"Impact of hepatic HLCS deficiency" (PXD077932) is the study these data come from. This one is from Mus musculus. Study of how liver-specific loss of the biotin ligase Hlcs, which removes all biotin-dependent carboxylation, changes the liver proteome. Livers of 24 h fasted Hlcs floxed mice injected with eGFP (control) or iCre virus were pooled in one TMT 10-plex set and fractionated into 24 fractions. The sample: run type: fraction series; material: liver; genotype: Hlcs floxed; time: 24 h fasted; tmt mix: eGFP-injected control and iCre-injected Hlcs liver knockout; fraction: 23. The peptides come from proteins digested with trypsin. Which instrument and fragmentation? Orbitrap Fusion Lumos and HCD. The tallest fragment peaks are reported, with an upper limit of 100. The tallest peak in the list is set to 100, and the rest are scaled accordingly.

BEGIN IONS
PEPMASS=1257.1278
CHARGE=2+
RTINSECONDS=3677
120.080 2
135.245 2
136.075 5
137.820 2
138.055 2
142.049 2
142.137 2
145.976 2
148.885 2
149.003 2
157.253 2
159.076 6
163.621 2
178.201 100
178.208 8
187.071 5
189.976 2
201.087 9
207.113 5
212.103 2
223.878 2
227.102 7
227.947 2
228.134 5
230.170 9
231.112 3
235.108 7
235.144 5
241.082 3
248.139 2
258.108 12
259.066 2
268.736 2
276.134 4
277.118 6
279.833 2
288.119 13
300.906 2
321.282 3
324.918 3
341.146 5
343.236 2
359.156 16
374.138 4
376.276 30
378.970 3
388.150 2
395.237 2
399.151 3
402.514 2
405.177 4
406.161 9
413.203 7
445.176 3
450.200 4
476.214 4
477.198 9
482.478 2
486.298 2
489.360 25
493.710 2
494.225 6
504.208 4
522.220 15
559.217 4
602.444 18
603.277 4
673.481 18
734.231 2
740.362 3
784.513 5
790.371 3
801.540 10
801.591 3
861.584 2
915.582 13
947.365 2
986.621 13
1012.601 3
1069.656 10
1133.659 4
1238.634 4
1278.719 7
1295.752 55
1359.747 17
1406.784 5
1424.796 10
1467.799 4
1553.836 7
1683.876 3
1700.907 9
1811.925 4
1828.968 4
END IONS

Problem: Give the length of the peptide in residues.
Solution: The peptide has 20 residues.

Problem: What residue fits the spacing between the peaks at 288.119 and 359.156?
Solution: Difference 71.037, in line with alanine (A) (residue mass 71.037).

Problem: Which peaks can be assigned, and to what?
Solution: 1295.752: y10-CH4SO; 376.276: y1; 489.360: y2; 673.481: y4; 602.444: y3; 1359.747: y10; 359.156: b4; 522.220: b5; 986.621: y7; 915.582: y6; 288.119: b3; 258.108: GEA internal; 1424.796: y11-CH4SO; 1069.656: y8-CH4SO; 801.540: y5; 406.161: FEE internal; 230.170: cleaved tag; 1700.907: y13-CH4SO; 1553.836: y12-CH4SO; 159.076: b2; 494.225: a5; 136.075: imm(Y); 341.146: b4-H2O; 784.513: y5-NH3; 405.177: QFE internal; 1828.968: y14-CH4SO; 1133.659: y8; 504.208: b5-H2O; 559.217: PEM[Oxidation]AN internal; 374.138: PEM[Oxidation] internal; 603.277: b6-H2O; 445.176: PEM[Oxidation]A internal; 388.150: FEE-H2O internal; 120.080: imm(F)

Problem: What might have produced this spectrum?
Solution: TGEAYVQFEEPEM[Oxidation]ANQALLK[TMT6plex]
Certainty: secure, 99%